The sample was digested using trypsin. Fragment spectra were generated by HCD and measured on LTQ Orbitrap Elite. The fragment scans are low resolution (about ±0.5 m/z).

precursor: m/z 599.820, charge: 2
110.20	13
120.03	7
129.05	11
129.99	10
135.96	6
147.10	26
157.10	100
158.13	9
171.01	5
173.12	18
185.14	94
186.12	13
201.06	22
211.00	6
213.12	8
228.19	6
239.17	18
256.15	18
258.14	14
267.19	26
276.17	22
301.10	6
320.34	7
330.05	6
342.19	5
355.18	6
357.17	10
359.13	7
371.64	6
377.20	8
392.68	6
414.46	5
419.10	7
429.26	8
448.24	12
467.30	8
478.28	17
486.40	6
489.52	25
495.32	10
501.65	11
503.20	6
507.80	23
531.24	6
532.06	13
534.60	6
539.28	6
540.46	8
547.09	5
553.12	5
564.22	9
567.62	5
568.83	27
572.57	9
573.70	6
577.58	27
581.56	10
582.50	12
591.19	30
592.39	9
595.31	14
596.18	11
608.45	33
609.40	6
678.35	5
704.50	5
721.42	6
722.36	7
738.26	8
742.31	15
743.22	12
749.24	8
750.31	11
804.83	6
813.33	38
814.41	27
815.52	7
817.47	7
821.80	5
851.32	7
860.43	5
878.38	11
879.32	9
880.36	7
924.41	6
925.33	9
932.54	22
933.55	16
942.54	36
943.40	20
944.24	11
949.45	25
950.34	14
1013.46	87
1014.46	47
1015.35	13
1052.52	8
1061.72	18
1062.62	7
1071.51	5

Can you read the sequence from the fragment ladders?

The neutral mass of the precursor (m/z 599.820, 2+) is 1197.625 Da.

y series read C-terminus first; origin at water plus a proton (19.018):
y1 147.10: +128.08 = K/Q
y2 276.17: +129.07 = E
y3 377.20: +101.03 = T
y4 478.28: +101.08 = T
y6 704.50: +226.22 = a mass that would fit E + P, or L/I + L/I
y7 817.47: +112.97 = L/I
y8 932.54: +115.07 = D
y9 1061.72: +129.18 = E
Step from the final y ion to the whole peptide (MH+): 136.91 = H

b ions, from the N-terminus, starting at a proton (1.007):
b2 267.19: +266.18 = a mass that would fit C + Y, or E + H
b4 495.32: +228.13 = a mass that would fit D + L/I, or E + V, or M + P, or N + N
b5 608.45: +113.13 = L/I
b6 721.42: +112.97 = L/I
b(n) 1052.52: +331.10 = an unresolved gap
Remainder from the last b ion to MH+ minus water: 128.10 = K/Q

The peptide matched here is HEDLIITTEK; its mass is calculated as 1197.624 Da. The steps do not tell L from I or K from Q, so the letters chosen there are not shown by the ladders.

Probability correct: 0.99
Explained peaks: 129.05 (y_1-H2O), 147.10 (y_1), 239.17 (a_2), 258.14 (y_2-H2O), 267.19 (b_2), 276.17 (y_2), 359.13 (y_3-H2O), 377.20 (y_3), 478.28 (y_4), 495.32 (b_4), 608.45 (b_5), 609.40 (b_5 iso1), 704.50 (y_6), 721.42 (b_6), 817.47 (y_7), 932.54 (y_8), 933.55 (y_8 iso1), 1052.52 (b_9), 1061.72 (y_9), 1062.62 (y_9 iso1)